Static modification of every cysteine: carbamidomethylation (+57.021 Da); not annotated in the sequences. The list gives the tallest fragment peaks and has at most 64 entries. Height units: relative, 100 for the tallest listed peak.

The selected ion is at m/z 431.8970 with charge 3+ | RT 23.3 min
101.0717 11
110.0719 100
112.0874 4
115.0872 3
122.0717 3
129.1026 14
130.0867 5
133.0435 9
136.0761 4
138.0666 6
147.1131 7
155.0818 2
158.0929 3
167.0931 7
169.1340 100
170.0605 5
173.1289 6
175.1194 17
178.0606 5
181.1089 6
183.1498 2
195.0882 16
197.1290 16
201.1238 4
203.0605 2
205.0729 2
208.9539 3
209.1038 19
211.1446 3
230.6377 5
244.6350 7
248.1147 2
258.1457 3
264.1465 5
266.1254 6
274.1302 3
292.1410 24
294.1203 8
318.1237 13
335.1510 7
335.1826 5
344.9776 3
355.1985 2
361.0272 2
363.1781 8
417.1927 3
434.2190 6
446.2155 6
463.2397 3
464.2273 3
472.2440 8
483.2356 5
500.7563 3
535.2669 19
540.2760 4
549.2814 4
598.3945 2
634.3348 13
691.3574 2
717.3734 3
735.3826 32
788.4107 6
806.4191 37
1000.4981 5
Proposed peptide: PVPGHATVTVCR
Match confidence: 99%
Mods: only the fixed ones
Elemental formula: C55H92N18O16S
Backbone bonds with an ion: 10 of 11
Taxon: Equus caballus
Observed mass: 1292.669 Da
Residues whose order the peaks leave open: P1-V2
Peaks accounted for:
m/z 110.0719: imm H
m/z 112.0874: imm R-NH3
m/z 133.0435: imm C(cam)
m/z 155.0818: internal PG
m/z 158.0929: y(1)-NH3
m/z 167.0931: internal GH-CO
m/z 169.1340: a(2)
m/z 173.1289: internal TV-CO
m/z 175.1194: y(1)
m/z 181.1089: internal HA-CO
m/z 195.0882: internal GH
m/z 197.1290: b(2)
m/z 201.1238: internal TV
m/z 209.1038: internal HA
m/z 244.6350: b(5)(2+)
m/z 266.1254: internal GHA
m/z 292.1410: internal PGH
m/z 318.1237: y(2)-NH3
m/z 335.1510: y(2)
m/z 363.1781: internal PGHA
m/z 417.1927: y(3)-NH3
m/z 434.2190: y(3)
m/z 463.2397: y(8)-H2O(2+)
m/z 464.2273: internal PGHAT
m/z 472.2440: y(8)(2+)
m/z 500.7563: y(9)(2+)
m/z 535.2669: y(4)
m/z 540.2760: y(10)-H2O(2+)
m/z 549.2814: y(10)(2+)
m/z 634.3348: y(5)
m/z 717.3734: y(6)-H2O
m/z 735.3826: y(6)
m/z 788.4107: y(7)-H2O
m/z 806.4191: y(7)
m/z 1000.4981: y(9)

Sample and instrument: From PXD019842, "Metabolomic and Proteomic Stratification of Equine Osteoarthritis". In terms of species, the sample is from Equus caballus. The sample: material: synovial fluid; extract: native (no depletion). Digestion of the proteins employed trypsin. Mass spectrometer: Q Exactive.